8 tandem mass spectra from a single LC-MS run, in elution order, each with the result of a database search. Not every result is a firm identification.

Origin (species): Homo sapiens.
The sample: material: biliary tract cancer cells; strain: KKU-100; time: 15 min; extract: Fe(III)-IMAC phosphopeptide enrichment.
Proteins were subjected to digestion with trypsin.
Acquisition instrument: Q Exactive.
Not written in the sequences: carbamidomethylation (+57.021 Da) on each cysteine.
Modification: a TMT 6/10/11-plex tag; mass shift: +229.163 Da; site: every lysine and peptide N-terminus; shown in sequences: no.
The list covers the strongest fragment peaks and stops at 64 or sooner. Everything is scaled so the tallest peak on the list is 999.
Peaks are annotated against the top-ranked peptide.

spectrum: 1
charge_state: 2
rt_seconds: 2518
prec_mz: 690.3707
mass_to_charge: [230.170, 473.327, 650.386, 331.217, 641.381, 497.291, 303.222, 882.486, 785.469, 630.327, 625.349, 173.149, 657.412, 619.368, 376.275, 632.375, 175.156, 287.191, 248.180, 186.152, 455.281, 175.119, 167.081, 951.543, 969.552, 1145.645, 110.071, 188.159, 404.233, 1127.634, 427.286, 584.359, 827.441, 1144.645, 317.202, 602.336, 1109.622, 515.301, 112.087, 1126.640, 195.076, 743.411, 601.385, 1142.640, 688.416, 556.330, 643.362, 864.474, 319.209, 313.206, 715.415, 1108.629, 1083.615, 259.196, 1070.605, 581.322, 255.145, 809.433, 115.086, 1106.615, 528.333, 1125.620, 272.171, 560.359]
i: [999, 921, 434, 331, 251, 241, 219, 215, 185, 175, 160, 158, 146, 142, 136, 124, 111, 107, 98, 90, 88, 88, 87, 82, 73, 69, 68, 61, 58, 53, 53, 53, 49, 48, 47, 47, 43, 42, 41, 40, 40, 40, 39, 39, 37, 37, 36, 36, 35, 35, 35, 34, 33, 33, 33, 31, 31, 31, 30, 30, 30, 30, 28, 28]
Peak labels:
376.28: y1 +K
473.33: y2 +P
601.39: y3 +Q
688.42: y4 +S
785.47: y5 +P
331.22: b1 +T
584.36: y3-NH3
951.54: y7-H3PO4
497.29: b3-H3PO4
809.43: b6-H3PO4
303.22: a1
641.38: precursor-H3PO4^2
230.17: tag ion
Leading candidate: TPS(+79.97)PSQPK, 85%; or T(+79.97)PSPSQPK, 10%
These differ only in where the modification sits.

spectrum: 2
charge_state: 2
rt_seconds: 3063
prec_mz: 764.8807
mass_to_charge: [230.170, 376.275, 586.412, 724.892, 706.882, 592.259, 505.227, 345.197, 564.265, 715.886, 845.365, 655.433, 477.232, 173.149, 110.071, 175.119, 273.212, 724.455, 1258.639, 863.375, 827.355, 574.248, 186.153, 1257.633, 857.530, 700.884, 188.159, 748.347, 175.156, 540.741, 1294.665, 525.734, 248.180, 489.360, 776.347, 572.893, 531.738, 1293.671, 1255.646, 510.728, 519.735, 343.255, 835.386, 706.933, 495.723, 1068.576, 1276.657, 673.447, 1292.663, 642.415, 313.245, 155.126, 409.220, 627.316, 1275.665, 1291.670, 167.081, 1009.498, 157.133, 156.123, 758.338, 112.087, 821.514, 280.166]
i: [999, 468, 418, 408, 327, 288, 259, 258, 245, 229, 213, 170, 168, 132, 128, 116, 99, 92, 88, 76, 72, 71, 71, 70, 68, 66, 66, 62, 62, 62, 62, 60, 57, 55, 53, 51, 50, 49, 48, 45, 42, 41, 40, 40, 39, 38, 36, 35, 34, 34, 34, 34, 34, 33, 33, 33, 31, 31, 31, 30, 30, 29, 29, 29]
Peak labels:
376.28: y1 +K
489.36: y2 +L
586.41: y3 +P
345.20: b1 +D
505.23: b2 +C
592.26: b3 +S
776.35: b5 +PS
655.43: y4-H3PO4
574.25: b3-H2O
758.34: b5-H2O
845.37: b6-H3PO4
477.23: a2
564.27: a3
748.35: a5
715.89: precursor-H3PO4^2
230.17: tag ion
Leading candidate: DCSPSS(+79.97)PLK, 90%

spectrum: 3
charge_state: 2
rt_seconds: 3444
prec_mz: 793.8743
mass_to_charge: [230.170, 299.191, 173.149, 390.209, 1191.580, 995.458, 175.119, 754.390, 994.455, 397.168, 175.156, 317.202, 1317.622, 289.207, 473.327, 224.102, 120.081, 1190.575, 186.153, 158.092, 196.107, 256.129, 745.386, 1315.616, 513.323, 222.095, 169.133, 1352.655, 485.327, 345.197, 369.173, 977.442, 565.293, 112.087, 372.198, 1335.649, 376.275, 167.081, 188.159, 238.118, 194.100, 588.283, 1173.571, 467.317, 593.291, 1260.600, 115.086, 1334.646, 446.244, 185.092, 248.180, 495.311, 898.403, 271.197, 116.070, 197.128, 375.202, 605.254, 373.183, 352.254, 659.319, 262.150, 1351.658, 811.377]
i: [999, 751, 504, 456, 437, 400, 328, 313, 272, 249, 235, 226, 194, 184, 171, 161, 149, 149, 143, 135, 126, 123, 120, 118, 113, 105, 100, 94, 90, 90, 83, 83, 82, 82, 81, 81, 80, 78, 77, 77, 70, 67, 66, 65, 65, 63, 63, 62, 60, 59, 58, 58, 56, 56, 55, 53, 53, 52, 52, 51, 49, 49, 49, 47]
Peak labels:
175.12: y1 +R
262.15: y2 +S
390.21: y3 +Q
994.46: y9
1190.58: y11 +PV
397.17: b1 +S(+79.97)
593.29: b3 +PV
158.09: y1-NH3
372.20: y3-H2O
373.18: y3-NH3
495.31: b3-H3PO4
369.17: a1
565.29: a3
238.12: int. PSA-H2O
256.13: int. PSA
605.25: int. PSAFSD
112.09: imm(R-NH3)
120.08: imm(F)
230.17: tag ion
Leading candidate: S(+79.97)PVPSAFSDQSR, 90%

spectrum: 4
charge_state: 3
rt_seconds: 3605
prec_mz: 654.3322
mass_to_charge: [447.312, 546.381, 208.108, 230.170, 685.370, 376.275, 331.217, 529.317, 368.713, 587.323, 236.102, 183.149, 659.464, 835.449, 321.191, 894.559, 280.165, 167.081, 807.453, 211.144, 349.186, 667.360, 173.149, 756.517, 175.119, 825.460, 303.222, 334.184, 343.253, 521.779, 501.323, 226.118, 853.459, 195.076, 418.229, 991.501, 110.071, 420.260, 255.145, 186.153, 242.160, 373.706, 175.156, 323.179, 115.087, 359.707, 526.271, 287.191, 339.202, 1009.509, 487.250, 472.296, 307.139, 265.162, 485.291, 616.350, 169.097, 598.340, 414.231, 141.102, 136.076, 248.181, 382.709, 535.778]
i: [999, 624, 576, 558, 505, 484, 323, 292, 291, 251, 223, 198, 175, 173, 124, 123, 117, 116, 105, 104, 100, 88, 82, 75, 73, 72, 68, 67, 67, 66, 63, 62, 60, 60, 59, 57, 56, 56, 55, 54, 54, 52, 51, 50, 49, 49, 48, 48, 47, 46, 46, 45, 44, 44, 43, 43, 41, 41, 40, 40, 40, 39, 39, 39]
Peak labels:
376.28: y1 +K
447.31: y2 +A
546.38: y3 +V
659.46: y4 +L
756.52: y5 +P
331.22: b1 +T
529.32: b3 +PT
616.35: b4 +S
598.34: b4-H2O
685.37: b5-H3PO4
853.46: b7-H3PO4
303.22: a1
501.32: a3
141.10: int. PA-CO
169.10: int. PA
183.15: int. PL-CO
211.14: int. PL
230.17: tag ion
Leading candidate: TPTSS(+79.97)PASS(+79.97)PLVAK, 75%; or TPTSS(+79.97)PAS(+79.97)SPLVAK, 20%
These differ only in where the modification sits.

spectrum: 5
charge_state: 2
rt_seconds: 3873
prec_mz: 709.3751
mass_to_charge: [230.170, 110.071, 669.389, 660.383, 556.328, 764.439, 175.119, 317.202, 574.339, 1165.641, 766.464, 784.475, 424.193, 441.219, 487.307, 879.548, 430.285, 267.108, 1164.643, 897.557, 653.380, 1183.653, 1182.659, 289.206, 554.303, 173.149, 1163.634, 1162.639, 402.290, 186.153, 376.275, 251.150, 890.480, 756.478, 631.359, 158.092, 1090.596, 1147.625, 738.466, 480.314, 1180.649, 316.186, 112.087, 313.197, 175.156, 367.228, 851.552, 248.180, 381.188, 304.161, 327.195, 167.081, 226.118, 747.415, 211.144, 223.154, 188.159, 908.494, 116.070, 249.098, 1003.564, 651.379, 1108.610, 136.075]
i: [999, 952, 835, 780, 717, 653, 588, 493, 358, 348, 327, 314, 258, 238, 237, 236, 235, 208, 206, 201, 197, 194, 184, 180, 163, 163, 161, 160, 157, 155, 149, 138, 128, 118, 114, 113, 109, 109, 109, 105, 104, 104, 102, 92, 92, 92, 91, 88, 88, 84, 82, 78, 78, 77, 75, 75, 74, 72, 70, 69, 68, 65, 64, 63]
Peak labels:
175.12: y1 +R
304.16: y2 +E
441.22: y3 +H
554.30: y4 +L
764.44: y6 +PL
317.20: b1 +S
430.29: b2 +L
487.31: b3 +G
158.09: y1-NH3
424.19: y3-NH3
747.42: y6-NH3
890.48: y8-H3PO4
1003.56: y9-H3PO4
556.33: b4-H3PO4
653.38: b5-H3PO4
766.46: b6-H3PO4
879.55: b7-H3PO4
289.21: a1
402.29: a2
660.38: precursor-H3PO4^2
211.14: int. PL
223.15: int. LH-CO
249.10: int. HE-H2O
251.15: int. LH
267.11: int. HE
110.07: imm(H)
112.09: imm(R-NH3)
230.17: tag ion
Leading candidate: SLGS(+79.97)PLLHER, 99%

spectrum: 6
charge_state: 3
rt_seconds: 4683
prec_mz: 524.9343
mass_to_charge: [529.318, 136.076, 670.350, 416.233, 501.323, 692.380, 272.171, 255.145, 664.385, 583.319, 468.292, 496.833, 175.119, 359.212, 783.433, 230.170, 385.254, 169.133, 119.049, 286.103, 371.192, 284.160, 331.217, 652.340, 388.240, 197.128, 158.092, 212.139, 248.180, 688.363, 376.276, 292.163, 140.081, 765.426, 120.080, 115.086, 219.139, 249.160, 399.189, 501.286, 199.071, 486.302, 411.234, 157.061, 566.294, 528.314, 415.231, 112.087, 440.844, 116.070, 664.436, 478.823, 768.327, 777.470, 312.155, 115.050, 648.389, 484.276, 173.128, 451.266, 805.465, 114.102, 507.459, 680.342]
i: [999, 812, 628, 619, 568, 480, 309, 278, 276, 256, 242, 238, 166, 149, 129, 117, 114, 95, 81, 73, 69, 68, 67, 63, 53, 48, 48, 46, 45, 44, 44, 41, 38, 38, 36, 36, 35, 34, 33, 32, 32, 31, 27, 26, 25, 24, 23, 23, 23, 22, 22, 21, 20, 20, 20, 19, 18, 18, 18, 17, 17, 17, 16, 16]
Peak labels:
175.12: y1 +R
272.17: y2 +P
385.25: y3 +L
768.33: y6 +SDT(+79.97)
359.21: b1 +E
416.23: b2 +G
529.32: b3 +L
692.38: b4 +Y
805.47: b5 +L
158.09: y1-NH3
255.15: y2-NH3
468.29: y4-H3PO4
583.32: y5-H3PO4
292.16: y5-H3PO4^2
670.35: y6-H3PO4
783.43: y7-H3PO4
331.22: a1
388.24: a2
501.32: a3
664.39: a4
777.47: a5
112.09: imm(R-NH3)
136.08: imm(Y)
230.17: tag ion
Leading candidate: EGLYLSDT(+79.97)LPR, 95%

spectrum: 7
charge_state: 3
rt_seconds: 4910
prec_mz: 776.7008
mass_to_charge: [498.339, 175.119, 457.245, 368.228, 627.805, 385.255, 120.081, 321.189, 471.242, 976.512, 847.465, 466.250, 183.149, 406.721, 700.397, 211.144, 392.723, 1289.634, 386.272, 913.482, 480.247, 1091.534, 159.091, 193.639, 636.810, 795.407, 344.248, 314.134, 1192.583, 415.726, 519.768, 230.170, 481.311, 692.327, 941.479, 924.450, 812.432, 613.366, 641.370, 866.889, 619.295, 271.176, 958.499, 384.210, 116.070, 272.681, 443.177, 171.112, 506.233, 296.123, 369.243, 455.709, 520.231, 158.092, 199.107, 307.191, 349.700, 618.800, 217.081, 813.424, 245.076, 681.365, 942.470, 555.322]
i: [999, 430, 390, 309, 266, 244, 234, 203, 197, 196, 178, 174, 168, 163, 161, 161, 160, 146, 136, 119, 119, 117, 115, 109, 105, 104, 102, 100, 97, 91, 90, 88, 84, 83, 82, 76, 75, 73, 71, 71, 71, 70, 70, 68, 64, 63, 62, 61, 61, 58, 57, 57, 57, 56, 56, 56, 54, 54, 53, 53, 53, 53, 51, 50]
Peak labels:
175.12: y1 +R
385.26: y3 +PL
498.34: y4 +L
613.37: y5 +D
700.40: y6 +S
847.47: y7 +F
976.51: y8 +E
1091.53: y9 +D
1192.58: y10 +T
1289.63: y11 +P
386.27: b1 +R
193.64: b1^2
455.71: b5^2
520.23: b6^2 +E
158.09: y1-NH3
271.18: y2-NH3
368.23: y3-NH3
481.31: y4-NH3
415.73: y7-NH3^2
958.50: y8-H2O
480.25: y8-NH3^2
636.81: y11-NH3^2
555.32: b2-NH3
641.37: b3-H3PO4
321.19: b3-H3PO4^2
349.70: b4-H3PO4^2
812.43: b5-H3PO4
406.72: b5-H3PO4^2
941.48: b6-H3PO4
471.24: b6-H3PO4^2
519.77: b7-H3PO4^2
627.81: b9-H3PO4^2
692.33: b10-H3PO4^2
866.89: b13-H3PO4^2
171.11: int. PT-CO
183.15: int. LP-CO
199.11: int. PT
211.14: int. LP
217.08: int. TD
245.08: int. DE
296.12: int. PTD-H2O
314.13: int. PTD
443.18: int. EPTD
120.08: imm(F)
159.09: imm(W)
230.17: tag ion
Leading candidate: RWS(+79.97)GNEPTDEFSDLPLR, 99%

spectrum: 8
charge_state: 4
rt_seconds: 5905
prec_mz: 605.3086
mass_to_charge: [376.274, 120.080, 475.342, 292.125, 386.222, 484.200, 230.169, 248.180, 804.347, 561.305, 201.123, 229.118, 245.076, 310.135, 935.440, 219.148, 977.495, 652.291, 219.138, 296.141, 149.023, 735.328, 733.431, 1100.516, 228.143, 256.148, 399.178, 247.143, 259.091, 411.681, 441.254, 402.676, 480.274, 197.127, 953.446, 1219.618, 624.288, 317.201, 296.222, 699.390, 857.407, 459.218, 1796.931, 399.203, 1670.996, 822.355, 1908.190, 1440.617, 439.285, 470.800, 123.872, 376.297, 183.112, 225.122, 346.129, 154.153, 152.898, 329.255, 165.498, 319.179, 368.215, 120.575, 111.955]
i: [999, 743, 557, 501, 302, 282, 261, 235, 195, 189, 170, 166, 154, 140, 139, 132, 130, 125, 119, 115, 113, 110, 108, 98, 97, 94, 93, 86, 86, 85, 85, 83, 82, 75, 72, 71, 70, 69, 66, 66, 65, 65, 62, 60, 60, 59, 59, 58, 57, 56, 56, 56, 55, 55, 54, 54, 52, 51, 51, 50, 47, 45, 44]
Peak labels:
376.27: y1 +K
475.34: y2 +V
733.43: y4 +EE
977.50: y6 +DE
1219.62: y8 +EL
317.20: b1 +S
484.20: b2 +S(+79.97)
652.29: b4 +PA
953.45: b7 +TSL
1100.52: b8 +F
386.22: b2-H3PO4
735.33: b5-H2O
822.36: b6-H2O
935.44: b7-H2O
624.29: a4
183.11: int. SL-H2O
201.12: int. SL
219.15: int. FV-CO
229.12: int. VE
245.08: int. DE
247.14: int. FV
259.09: int. EE
120.08: imm(F)
230.17: tag ion
Leading candidate: SS(+79.97)PATSLFVELDEEEVK, 98%